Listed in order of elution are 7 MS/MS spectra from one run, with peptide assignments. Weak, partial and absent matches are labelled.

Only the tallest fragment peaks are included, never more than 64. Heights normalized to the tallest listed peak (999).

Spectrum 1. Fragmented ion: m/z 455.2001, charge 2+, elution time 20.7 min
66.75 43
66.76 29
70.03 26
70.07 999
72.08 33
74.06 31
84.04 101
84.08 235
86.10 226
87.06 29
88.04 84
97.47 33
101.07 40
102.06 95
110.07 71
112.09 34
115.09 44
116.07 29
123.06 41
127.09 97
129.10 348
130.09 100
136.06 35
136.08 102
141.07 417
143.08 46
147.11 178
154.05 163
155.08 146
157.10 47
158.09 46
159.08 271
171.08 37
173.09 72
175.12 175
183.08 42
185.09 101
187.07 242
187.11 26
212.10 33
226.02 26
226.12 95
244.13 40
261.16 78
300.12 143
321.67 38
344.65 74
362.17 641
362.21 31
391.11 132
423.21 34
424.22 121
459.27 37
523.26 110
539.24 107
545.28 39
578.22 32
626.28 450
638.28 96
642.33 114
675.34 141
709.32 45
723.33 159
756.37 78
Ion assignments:
70.07  imm. P
84.08  imm. K-NH3
87.06  imm. N
88.04  imm. D
129.10  y1-H2O
130.09  y1-NH3
136.08  imm. Y
147.11  y1
157.10  int. PS-CO
159.08  a2
185.09  int. PS
187.07  b2
244.13  y2-NH3
261.16  y2
300.12  int. DPS
362.17  y6++
424.22  y3
539.24  y4
626.28  y5
723.33  y6
Best hit: ADPSDYNK
Posterior probability: 0.99
Molecular formula: C38H56N10O16
Matched intensity: 57%
Cleavages seen: 6 of 7
From protein: Aconitate hydratase, mitochondrial (Aco2, Q99KI0)
Protein positions: 710-717

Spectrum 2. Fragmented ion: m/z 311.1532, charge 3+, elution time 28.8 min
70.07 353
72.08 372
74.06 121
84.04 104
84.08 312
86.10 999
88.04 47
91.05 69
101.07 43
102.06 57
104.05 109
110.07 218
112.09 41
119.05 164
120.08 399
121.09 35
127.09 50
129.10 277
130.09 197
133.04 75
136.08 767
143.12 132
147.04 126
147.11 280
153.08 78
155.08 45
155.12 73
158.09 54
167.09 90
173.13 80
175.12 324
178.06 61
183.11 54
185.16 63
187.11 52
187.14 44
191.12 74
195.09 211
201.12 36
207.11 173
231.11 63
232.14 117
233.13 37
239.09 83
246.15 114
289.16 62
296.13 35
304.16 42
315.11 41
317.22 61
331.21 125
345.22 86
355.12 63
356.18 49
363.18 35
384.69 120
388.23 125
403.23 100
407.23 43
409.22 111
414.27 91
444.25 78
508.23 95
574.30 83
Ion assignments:
70.07  imm. P
74.06  y1++
84.08  imm. K-NH3
86.10  imm. L/I
110.07  imm. H
129.10  y1-H2O
130.09  y1-NH3
133.04  imm. C(cam)
136.08  imm. Y
147.11  y1
315.11  int. C[+57.0215]PG
317.22  y3
355.12  int. GHC[+57.0215]
356.18  y6++
384.69  y7++
414.27  y4
574.30  y5
Best hit: YGHC[+57.0215]PGLK
Posterior probability: 0.95
Molecular formula: C41H62N12O11S
Matched intensity: 47%
Cleavages seen: 6 of 7
From protein: Pyruvate dehydrogenase E1 component subunit beta, mitochondrial (Pdhb, Q9D051)
Protein positions: 166-173

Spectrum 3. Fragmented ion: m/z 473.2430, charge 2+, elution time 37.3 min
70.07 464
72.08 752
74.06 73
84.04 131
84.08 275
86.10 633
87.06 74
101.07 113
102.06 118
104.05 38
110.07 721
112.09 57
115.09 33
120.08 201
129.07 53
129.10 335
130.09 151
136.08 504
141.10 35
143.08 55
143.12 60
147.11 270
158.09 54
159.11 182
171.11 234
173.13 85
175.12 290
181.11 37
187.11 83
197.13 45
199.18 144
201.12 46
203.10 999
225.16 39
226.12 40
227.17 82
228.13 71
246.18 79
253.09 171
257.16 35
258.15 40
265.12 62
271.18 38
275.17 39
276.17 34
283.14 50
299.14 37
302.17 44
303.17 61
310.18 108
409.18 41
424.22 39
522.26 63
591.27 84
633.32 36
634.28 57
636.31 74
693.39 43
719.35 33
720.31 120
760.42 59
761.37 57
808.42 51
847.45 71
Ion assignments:
72.08  imm. V
84.08  imm. K-NH3
86.10  imm. L/I
87.06  imm. N
110.07  imm. H
129.10  y1-H2O
130.09  y1-NH3
136.08  imm. Y
147.11  y1
253.09  b2
310.18  y2
409.18  b4
424.22  y3
522.26  b5
636.31  b6
693.39  y6
808.42  y7
Best hit: HDVGLNYK
Posterior probability: 0.80

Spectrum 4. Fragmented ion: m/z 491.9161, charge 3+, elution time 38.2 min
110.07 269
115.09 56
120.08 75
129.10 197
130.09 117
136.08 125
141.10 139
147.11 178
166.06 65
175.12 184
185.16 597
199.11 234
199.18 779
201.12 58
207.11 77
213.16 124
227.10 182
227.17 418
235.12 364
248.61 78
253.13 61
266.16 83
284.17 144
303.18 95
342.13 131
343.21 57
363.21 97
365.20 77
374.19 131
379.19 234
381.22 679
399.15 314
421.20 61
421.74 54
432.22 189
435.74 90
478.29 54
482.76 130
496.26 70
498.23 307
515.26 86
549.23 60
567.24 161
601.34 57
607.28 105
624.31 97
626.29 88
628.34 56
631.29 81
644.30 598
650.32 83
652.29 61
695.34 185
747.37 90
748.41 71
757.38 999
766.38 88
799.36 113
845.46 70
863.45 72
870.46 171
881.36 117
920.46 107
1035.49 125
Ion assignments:
110.07  imm. H
129.10  y1-H2O
130.09  y1-NH3
147.11  y1
185.16  a2
213.16  b2
266.16  y2-H2O
284.17  y2
342.13  int. PEN[+0.9840]
363.21  y3-H2O
381.22  y3
399.15  int. PEN[+0.9840]G
421.20  y12+++
432.22  y8++
567.24  int. PEN[+0.9840]GPA
607.28  y5-NH3
624.31  y5
631.29  y12++
695.34  y6
766.38  y7
920.46  y9
1035.49  y10
Best hit: VIPEN[+0.9840]GPAAQDPHK
Posterior probability: 0.98
Molecular formula: C64H100N18O22
Matched intensity: 37%
Cleavages seen: 10 of 13
From protein: 2-oxoglutarate dehydrogenase complex component E1 (Ogdh, Q60597)
Protein positions: 884-897

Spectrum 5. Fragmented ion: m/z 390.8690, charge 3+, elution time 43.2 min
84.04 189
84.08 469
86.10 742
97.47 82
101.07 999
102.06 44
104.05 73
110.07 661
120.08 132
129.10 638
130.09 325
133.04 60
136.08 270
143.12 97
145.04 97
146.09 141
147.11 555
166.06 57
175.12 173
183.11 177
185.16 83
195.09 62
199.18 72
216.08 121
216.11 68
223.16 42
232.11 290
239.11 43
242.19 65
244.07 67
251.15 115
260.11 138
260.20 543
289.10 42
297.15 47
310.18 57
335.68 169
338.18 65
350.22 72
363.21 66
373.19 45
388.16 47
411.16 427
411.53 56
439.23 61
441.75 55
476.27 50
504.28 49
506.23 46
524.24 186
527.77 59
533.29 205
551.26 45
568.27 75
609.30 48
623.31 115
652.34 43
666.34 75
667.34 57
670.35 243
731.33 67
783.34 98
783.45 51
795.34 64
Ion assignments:
84.08  imm. K-NH3
86.10  imm. L/I
101.07  a1
110.07  imm. H
129.10  y1-H2O
130.09  y1-NH3
133.04  imm. C(cam)
147.11  y1
195.09  int. HG
223.16  int. IH-CO
232.11  int. C[+57.0215]V-CO
242.19  y2-H2O
251.15  int. IH
260.11  int. C[+57.0215]V
260.20  y2
289.10  b2
335.68  y6++
350.22  int. VIH
373.19  int. C[+57.0215]VI
388.16  b3
411.16  int. HGTD
441.75  y8++
476.27  y4
533.29  y5
652.34  y6-H2O
670.35  y6
Best hit: [+57.0215]-AC[+57.0215]VIHGTDLK
Posterior probability: 0.90
Molecular formula: C49H83N15O16S
Matched intensity: 68%
Cleavages seen: 7 of 9
From protein: Sodium/potassium-transporting ATPase subunit alpha-3 (Atp1a3, Q6PIC6)
Protein positions: 652-661

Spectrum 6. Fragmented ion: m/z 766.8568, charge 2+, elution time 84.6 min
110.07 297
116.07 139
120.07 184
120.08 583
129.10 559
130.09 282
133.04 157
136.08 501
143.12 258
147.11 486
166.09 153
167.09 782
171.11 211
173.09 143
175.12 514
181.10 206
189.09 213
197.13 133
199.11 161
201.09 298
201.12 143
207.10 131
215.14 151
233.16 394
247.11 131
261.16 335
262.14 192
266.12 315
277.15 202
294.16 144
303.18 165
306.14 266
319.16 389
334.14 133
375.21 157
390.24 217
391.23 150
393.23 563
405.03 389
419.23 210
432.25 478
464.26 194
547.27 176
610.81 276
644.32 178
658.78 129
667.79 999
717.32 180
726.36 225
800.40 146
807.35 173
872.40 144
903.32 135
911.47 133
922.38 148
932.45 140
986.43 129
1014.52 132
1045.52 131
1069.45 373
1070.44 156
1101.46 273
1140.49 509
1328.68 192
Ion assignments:
110.07  imm. H
120.08  imm. F
129.10  y1-H2O
130.09  y1-NH3
143.12  int. LG-CO
147.11  y1
171.11  int. LG
262.14  y2
266.12  int. H[+57.0215]A
294.16  int. VH[+57.0215]
319.16  y3
334.14  int. AFD
375.21  b3-H2O
393.23  b3
432.25  y4
464.26  b4
547.27  y5
658.78  y11-H2O++
667.79  y11++
717.32  y12++
726.36  b6
807.35  y7
922.38  y8
986.43  b8
1069.45  y9
1101.46  b9
1140.49  y10
Best hit: VVH[+57.0215]AFDMEDLGDK
Posterior probability: 0.90
Molecular formula: C66H101N17O23S
Matched intensity: 51%
Cleavages seen: 11 of 12
From protein: CDGSH iron-sulfur domain-containing protein 1 (Cisd1, Q91WS0)
Protein positions: 56-68

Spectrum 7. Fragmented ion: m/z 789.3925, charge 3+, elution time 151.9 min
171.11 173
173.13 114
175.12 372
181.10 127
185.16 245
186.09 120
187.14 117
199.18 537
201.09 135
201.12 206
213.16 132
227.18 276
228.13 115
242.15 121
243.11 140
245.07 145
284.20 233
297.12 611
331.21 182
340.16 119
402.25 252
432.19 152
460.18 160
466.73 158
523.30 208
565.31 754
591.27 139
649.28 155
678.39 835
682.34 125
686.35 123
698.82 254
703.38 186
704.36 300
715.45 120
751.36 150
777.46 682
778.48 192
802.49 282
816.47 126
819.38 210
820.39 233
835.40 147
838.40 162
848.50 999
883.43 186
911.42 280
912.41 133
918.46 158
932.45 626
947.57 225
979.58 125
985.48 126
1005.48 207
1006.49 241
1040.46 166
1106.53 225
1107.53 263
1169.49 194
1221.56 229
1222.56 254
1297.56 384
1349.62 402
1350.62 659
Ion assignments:
243.11  b2
460.18  b4-NH3
466.73  y9++
686.35  b6-NH3
703.38  b6
816.47  b7
835.40  y8
932.45  y9
Best hit: NQYALLLIMDEEPGGQMVTDK isolated at M+1
Posterior probability: 0.60

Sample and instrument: The sample originates from Mus musculus. Sample conditions: genotype: wild type. Protein cleavage by trypsin. Spectra were recorded on Q Exactive Plus using HCD fragmentation.